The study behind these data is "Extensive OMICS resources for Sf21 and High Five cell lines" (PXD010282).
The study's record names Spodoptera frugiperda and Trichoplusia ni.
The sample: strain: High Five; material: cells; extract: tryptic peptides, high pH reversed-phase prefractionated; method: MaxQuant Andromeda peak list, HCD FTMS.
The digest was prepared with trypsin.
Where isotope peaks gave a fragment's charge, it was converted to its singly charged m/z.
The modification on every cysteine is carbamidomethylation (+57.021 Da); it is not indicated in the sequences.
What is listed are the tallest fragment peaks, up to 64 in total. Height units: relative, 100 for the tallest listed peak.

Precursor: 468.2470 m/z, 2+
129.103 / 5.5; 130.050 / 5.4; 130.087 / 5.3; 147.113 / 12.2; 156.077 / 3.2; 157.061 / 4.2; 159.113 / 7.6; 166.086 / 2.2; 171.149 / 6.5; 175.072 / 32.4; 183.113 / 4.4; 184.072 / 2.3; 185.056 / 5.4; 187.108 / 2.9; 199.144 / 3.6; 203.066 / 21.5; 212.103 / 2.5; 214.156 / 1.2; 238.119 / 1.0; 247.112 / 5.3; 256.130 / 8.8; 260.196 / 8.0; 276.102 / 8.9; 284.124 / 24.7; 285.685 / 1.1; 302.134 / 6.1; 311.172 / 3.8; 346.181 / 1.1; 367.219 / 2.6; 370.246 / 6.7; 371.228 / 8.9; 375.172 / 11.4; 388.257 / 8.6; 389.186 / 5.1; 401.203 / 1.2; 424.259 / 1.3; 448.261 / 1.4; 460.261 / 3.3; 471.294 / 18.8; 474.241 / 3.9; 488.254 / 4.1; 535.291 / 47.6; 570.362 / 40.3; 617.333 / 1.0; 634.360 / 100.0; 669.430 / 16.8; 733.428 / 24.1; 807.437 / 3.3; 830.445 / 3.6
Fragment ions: 129.103 -> y1-H2O | 130.087 -> y1-NH3 | 147.113 -> y1 | 159.113 -> SV-CO internal | 171.149 -> VV-CO internal | 175.072 -> a2 | 185.056 -> b2-H2O | 187.108 -> SV internal | 199.144 -> VV internal | 203.066 -> b2 | 247.112 -> VM(+15.99) internal | 260.196 -> y2 | 276.102 -> M(+15.99)Q internal | 284.124 -> b3-H2O | 302.134 -> b3 | 346.181 -> VVM(+15.99) internal | 367.219 -> y6²⁺ | 370.246 -> y3-H2O | 371.228 -> y3-NH3 | 375.172 -> VM(+15.99)Q internal | 388.257 -> y3 | 389.186 -> M(+15.99)QI internal | 401.203 -> b4 | 471.294 -> y4-CH4SO | 474.241 -> VVM(+15.99)Q internal | 488.254 -> VM(+15.99)QI internal | 535.291 -> y4 | 570.362 -> y5-CH4SO | 617.333 -> y5-NH3 | 634.360 -> y5 | 669.430 -> y6-CH4SO | 733.428 -> y6
ID: DSVVM(+15.99)QIK [99%]
Formula: C39H70N10O14S | Calculated mass: 934.4794 Da | Intensity explained: 90% | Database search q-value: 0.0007 | Species: Trichoplusia ni | Measured neutral mass: 934.479 Da